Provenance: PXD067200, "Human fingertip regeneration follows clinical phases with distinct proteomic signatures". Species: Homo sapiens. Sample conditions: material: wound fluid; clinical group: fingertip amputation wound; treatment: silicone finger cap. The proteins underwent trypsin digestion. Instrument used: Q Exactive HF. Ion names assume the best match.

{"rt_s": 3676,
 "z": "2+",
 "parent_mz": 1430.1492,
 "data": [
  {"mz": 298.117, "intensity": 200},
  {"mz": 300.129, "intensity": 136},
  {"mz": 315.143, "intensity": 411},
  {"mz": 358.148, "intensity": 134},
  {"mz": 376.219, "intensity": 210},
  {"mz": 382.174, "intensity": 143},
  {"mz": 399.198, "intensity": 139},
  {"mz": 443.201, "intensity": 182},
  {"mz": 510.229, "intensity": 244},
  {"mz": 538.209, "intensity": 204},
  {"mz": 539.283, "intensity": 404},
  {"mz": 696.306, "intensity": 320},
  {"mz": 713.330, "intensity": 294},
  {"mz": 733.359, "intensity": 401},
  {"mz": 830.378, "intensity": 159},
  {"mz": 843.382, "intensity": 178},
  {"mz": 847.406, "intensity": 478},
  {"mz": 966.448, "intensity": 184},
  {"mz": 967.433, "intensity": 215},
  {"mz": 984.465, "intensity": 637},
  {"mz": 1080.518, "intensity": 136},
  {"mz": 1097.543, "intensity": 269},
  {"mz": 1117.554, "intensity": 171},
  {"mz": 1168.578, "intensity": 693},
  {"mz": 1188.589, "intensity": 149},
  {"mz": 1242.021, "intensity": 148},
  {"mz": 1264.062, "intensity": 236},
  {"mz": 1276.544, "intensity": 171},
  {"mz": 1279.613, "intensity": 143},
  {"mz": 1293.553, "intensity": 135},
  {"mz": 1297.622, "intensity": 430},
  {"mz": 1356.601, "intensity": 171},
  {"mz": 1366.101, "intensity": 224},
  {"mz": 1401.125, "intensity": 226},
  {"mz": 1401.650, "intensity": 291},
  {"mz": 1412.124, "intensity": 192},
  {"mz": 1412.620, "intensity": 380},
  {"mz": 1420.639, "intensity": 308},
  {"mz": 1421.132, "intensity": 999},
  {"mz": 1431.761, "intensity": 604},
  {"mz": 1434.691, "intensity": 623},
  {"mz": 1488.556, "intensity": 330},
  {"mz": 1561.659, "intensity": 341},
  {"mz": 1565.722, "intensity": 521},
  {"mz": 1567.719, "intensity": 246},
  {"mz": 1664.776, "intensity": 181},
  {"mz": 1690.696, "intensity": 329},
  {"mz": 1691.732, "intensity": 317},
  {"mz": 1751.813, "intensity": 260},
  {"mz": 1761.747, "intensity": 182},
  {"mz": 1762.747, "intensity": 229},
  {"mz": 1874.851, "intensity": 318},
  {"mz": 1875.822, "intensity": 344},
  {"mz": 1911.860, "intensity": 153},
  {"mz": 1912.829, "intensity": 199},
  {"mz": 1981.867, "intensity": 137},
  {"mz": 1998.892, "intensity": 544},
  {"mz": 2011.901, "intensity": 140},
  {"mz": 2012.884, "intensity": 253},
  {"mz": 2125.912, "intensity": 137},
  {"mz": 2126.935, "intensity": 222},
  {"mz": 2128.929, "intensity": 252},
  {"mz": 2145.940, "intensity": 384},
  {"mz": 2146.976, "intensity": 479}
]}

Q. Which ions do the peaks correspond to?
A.
376.219,y3 +TQK
539.283,y4 +Y
733.359,y5 +H[+57.0215]
847.406,y6 +N
984.465,y7 +H
1097.543,y8 +L
1168.578,y9 +A
1297.622,y10 +E
1434.691,y11 +H
1565.722,y12 +M
1664.776,y13 +V
1751.813,y14 +S
1911.860,y15 +C[+57.0215]
1998.892,y16 +S
2145.940,y17 +F
315.143,b2 +WQ
1762.747,b15
1875.822,b16 +L
2012.884,b17 +H
2126.935,b18 +N
830.378,y6-NH3
966.448,y7-H2O
967.433,y7-NH3
1080.518,y8-NH3
1279.613,y10-H2O
1981.867,y16-NH3
2128.929,y17-NH3
1264.062,y21-H2O(2+)
298.117,b2-NH3
696.306,b6-H2O
843.382,b7-H2O
1276.544,b11-H2O
1421.132,parent-H2O(2+)
358.148,int. H[+57.0215]Y

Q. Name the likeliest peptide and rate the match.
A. WQEGNVFSC[+57.0215]SVMHEALHNH[+57.0215]YTQK [90%]

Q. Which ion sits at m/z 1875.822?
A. The ion b16 gives the peak at m/z 1875.822; it corresponds to the first 16 residues (WQEGNVFSCSVMHEAL), charge 1+.

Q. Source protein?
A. Immunoglobulin heavy constant gamma 4 (IGHG4, P01861), residues 297 to 319.

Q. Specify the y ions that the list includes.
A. y3, y4, y5, y6, y7, y8, y9, y10, y11, y12, y13, y14, y15, y16 and y17.

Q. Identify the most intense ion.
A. The annotation at m/z 1421.132 is parent-H2O(2+), which stands for the whole peptide after loss of water.